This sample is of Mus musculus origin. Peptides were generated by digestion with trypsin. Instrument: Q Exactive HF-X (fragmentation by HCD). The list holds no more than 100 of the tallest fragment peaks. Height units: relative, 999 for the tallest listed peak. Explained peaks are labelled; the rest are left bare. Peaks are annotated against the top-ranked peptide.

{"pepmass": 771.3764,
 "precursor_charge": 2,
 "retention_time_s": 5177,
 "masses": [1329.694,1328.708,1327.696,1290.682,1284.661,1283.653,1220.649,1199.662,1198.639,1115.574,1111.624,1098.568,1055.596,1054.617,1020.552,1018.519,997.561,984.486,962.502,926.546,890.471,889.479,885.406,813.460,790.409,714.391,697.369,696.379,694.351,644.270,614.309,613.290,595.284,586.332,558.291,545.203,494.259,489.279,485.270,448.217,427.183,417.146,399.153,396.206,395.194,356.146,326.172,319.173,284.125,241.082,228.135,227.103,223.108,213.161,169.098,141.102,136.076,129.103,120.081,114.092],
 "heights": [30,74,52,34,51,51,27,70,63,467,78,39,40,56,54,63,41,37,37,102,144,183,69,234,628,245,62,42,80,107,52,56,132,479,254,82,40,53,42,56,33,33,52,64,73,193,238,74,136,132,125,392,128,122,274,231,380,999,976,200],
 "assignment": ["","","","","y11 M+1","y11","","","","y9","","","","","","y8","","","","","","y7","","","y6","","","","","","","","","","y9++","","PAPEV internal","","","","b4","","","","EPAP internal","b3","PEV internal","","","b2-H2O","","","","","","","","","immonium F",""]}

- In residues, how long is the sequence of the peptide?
  Length: 13 residues.

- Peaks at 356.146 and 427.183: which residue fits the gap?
  The match is alanine (A): gap 71.037, residue mass 71.037.

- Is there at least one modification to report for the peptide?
  Yes. To be listed: acetylation on the N-terminus.

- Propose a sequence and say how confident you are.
  (+42.01)-SEPAPEVPEELFR [0.99]